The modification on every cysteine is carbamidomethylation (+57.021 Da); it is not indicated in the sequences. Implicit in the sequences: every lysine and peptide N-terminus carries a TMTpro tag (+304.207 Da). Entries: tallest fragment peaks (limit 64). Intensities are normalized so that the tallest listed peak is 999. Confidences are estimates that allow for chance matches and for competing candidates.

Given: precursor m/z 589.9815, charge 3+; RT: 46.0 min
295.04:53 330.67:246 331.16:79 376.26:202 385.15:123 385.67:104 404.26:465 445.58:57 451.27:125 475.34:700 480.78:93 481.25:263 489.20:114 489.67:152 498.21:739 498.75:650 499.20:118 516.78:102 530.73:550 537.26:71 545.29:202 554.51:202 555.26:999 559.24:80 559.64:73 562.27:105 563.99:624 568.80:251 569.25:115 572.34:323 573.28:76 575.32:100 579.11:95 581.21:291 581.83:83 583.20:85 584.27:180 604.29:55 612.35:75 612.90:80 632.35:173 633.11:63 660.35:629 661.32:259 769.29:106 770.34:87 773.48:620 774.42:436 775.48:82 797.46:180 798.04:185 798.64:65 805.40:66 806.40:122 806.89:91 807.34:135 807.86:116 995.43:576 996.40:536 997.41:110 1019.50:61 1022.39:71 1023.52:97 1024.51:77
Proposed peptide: AVNALPEHSGPTDR
Confidence: 99%
Modifications: only the fixed ones; Chemical formula: C69[13C]7H123N21[15N]2O25; Precursor mass error: -0.5 ppm; Share of listed intensity explained: 46%; Backbone bonds with an ion: 8 of 13; Source protein: citrate synthase (unknown stereospecificity) (KY5_5965c, A0A291QHR0); Protein positions: 140-153; Organism: Streptomyces formicae; Precursor neutral mass: 1766.923 Da; Order not fixed by the main ion series: N3-A4, P6-E7, G10-D13
Peak assignments:
- 545.29: y5
- 632.35: y6
- 769.29: y7
- 385.15: y7++
- 995.43: y9
- 498.21: y9++
- 555.26: y10++
- 376.26: b1
- 475.34: b2
- 660.35: b4
- 773.48: b5
- 568.80: b8++
- 612.35: b9++
- 797.46: b13++
- 572.34: b3-NH3
- 584.27: precursor-H2O+++
- 573.28: b3-NH3 isotope
- 661.32: b4 isotope

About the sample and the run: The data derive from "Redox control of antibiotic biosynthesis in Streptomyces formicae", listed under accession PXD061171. The specimen is from Streptomyces formicae. Sample conditions: material: whole-cell biomass; medium: SFM agar; time: 5 days growth. Proteins were proteolysed with trypsin. Mass spectrometer Orbitrap Eclipse, fragmentation CID. Fragments were measured at unit resolution, so match them within 0.5 m/z.